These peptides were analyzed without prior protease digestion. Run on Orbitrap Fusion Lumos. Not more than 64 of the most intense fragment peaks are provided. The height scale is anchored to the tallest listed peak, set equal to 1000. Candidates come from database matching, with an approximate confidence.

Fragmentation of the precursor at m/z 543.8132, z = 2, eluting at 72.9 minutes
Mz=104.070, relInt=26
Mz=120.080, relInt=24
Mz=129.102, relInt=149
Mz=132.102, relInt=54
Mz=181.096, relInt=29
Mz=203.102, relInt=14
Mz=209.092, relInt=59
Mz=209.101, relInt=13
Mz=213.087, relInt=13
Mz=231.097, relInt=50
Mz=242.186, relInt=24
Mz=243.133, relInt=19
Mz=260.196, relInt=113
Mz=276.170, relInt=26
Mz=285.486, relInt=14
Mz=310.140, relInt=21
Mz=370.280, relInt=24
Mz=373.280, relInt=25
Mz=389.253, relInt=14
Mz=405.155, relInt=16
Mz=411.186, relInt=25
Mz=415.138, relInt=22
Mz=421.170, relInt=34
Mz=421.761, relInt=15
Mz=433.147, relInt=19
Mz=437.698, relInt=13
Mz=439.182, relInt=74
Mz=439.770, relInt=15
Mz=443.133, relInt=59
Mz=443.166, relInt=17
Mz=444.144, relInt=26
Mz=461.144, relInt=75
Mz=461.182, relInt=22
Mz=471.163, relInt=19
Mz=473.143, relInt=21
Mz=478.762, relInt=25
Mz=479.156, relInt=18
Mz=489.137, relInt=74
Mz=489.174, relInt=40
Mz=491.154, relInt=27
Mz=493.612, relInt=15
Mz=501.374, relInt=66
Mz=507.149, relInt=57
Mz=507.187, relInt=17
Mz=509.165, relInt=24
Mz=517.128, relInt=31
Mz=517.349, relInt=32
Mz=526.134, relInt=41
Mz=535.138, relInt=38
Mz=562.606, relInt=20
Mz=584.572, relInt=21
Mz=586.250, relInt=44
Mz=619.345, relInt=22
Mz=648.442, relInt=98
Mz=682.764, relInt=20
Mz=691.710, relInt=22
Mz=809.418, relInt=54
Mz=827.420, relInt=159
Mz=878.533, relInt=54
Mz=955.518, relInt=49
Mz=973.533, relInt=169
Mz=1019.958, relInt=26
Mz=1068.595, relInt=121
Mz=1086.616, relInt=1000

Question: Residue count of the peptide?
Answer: Its length is 9 residues.

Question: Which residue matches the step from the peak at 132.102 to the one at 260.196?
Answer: Gap 128.094: lysine (K), residue mass 128.095.

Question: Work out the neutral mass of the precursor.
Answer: Subtract 1.00728 from the m/z and multiply the result by 2: 1085.612 Da.

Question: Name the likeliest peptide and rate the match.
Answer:
#1 (-17.03)-QPTEFKIKL (confidence 99%)

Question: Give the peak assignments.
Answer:
- y1, 132.102
- y2, 260.196
- y3, 373.280
- y4, 501.374
- y5, 648.442
- y7, 878.533
- y7++, 439.770
- b2, 209.092
- b3, 310.140
- b4, 439.182
- b5, 586.250
- b7, 827.420
- b8, 955.518
- y2-H2O, 242.186
- b4-H2O, 421.170
- b7-H2O, 809.418
- a2, 181.096
- a4, 411.186
- precursor, 1086.616
- int. KIK, 370.280
- int. FKI, 389.253
- int. FKIK, 517.349
- Imm-F, 120.080

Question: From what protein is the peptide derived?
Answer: Polymerase delta-interacting protein 3 (POLDIP3, Q9BY77), residues 413 to 421.

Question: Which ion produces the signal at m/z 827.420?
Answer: What appears at m/z 827.420 is b7, namely the first 7 residues (QPTEFKI), charge 1+.

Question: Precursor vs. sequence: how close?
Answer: The deviation from the calculated m/z of 543.8133 is -0.2 ppm.